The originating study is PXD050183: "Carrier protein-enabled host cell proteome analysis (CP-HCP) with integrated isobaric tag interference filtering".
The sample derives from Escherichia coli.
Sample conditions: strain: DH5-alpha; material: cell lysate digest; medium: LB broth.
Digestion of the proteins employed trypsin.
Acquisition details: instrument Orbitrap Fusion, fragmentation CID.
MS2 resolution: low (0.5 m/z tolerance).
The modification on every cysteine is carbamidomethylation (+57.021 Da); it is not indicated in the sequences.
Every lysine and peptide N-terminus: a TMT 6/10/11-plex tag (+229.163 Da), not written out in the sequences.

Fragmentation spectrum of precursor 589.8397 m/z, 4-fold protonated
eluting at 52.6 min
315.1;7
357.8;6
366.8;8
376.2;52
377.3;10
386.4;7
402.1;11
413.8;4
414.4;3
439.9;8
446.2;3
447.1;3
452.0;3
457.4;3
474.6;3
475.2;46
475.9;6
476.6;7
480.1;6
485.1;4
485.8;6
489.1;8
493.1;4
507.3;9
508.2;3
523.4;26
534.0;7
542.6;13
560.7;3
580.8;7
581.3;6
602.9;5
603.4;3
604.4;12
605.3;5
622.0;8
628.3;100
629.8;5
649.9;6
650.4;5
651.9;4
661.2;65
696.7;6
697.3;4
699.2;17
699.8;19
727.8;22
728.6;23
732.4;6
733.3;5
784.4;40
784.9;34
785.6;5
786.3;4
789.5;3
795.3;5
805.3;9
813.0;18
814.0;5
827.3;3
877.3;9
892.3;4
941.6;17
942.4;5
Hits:
1. VVGHEYVGEVVGIGQEVK | 99%
Elemental formula: C101[13C]8H176N24[15N]2O31; Intensity explained: 35%; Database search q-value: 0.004; Organism: Escherichia coli; Peptide ends: one end was not made by the enzyme; Stretches of unproven order: V1-G3, H4-V7, G8-V11
Fragment ions: 376.2: y1, 377.3: y1 13C, 475.2: y2, 485.1: b3, 507.3: b7^2, 604.4: y3, 605.3: y3 13C, 699.8: b11^2, 727.8: b12^2, 732.4: y4, 784.4: b13^2, 789.5: y5, 813.0: b14^2, 877.3: b15^2, 941.6: b16^2